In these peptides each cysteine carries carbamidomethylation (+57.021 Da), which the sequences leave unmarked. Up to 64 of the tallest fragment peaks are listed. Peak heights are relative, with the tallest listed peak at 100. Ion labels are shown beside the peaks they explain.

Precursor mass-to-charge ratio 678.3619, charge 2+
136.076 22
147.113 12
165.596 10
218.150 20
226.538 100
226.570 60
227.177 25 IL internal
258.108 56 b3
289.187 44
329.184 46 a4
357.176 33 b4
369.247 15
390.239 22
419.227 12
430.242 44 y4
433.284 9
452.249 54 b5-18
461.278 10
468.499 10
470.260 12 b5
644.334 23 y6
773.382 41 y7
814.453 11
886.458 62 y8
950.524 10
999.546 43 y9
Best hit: AADVILEVDTPGR (99%)
Mods: none | Molecular formula: C58H98N16O21 | Calculated mass: 1354.7092 Da | Error: +0.0 ppm | Backbone bonds with an ion: 6 of 12 | Measured neutral mass: 1354.709 Da

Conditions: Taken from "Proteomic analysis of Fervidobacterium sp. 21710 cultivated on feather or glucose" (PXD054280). Proteins were proteolysed with trypsin. Spectrometer: Orbitrap Exploris 480.